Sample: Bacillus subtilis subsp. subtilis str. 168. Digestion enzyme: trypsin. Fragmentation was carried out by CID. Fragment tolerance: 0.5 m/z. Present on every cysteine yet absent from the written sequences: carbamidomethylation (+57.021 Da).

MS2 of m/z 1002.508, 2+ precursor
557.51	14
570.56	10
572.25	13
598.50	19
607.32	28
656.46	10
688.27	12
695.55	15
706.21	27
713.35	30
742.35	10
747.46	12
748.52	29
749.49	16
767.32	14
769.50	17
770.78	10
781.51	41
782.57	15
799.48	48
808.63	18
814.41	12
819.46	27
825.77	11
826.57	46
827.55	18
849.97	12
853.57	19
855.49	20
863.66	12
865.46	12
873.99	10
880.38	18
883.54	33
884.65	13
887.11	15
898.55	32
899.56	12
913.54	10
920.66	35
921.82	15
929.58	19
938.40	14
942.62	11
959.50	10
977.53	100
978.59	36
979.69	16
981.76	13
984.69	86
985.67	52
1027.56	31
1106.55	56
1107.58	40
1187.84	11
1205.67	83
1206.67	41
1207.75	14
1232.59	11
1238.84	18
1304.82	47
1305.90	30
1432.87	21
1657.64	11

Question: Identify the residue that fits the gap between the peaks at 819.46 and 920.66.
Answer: The gap equals 101.20 and corresponds to threonine (T), which has a residue mass of 101.05.

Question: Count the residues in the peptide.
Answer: It has 20 residues.

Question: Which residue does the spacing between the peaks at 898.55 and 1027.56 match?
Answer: A residue mass of 129.04, that of glutamate (E), matches the observed gap of 129.01.

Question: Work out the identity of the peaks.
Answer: 748.52 -> y8; 819.46 -> y9 +A; 920.66 -> y10 +T; 977.53 -> y11 +G; 1106.55 -> y12 +E; 1205.67 -> y13 +V; 1304.82 -> y14 +V; 1432.87 -> y15 +K; 572.25 -> b5; 799.48 -> b7 +KV; 898.55 -> b8 +V; 1027.56 -> b9 +E; 781.51 -> b7-H2O or y16^2; 749.49 -> y8 iso1; 899.56 -> b8 iso1; 921.82 -> y10 iso1; 978.59 -> y11 iso1; 1107.58 -> y12 iso1; 1206.67 -> y13 iso1; 1305.90 -> y14 iso1

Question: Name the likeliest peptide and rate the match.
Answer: EELAEKVVEGTAGGGMVTVK
Probability: 0.90

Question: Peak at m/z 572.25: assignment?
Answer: Peak at m/z 572.25, assigned b5: the first 5 residues (EELAE), charge 1+.

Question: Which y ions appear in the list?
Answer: y8, y9, y10, y11, y12, y13, y14 and y15.

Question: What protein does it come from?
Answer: Nucleoid-associated protein YaaK (yaaK, P24281), residues 27 to 46.

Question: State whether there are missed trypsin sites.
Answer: Cleavage did not occur after K6; the total is 1.